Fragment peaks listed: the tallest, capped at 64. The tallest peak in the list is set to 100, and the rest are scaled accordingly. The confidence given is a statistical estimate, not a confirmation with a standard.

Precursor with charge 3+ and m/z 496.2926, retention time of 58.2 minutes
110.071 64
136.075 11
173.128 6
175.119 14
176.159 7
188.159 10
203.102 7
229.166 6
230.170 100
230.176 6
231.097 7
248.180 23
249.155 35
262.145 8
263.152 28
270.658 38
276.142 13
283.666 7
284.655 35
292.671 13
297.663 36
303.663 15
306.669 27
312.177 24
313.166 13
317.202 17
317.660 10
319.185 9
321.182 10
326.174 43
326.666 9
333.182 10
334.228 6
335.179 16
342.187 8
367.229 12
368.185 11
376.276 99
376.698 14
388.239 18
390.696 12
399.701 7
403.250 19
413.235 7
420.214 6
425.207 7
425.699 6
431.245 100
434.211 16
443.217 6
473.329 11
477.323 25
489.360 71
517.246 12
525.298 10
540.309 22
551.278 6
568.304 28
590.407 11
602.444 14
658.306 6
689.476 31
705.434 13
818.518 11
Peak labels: 431.245: b(2)+, 230.170: whole tag, 376.276: y(1)+, 489.360: y(2)+, 110.071: imm H, 326.174: b(4)-H2O++, 284.655: b(3)++, 689.476: y(4)+, 568.304: b(3)+, 540.309: a(3)+, 403.250: a(2)+, 317.202: b(1)+, 335.179: b(4)++, 434.211: b(6)-H2O++, 602.444: y(3)+, 276.142: b(3)-NH3++, 390.696: b(5)-H2O++, 818.518: y(5)+, 326.666: b(4)-NH3++, 203.102: int TE-CO, 413.235: b(2)-H2O+, 399.701: b(5)++, 231.097: int TE, 551.278: b(3)-NH3+, 443.217: b(6)++
Suggested sequence: (tmt)-SNHTESILK(tmt)
Confidence in the match: 99%
Mods: a TMT 6/10/11-plex tag on the N-terminus and a TMT 6/10/11-plex tag on K9 | Calculated mass: 1485.8557 Da | Matched intensity: 58% | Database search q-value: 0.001 | Observed mass: 1485.856 Da | Stretches of unproven order: none

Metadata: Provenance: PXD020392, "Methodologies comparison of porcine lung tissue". The origin of the sample is Sus scrofa domesticus. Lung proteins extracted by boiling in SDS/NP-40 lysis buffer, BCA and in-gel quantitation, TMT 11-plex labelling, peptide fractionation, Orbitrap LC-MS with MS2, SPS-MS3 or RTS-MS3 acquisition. The sample: material: lung tissue; tmt mix: control and hydrogen sulfide inhalation lung samples; fraction: fraction 4. The peptides come from proteins digested with trypsin. The measurements used Orbitrap Fusion Lumos as the mass spectrometer and HCD for fragmentation.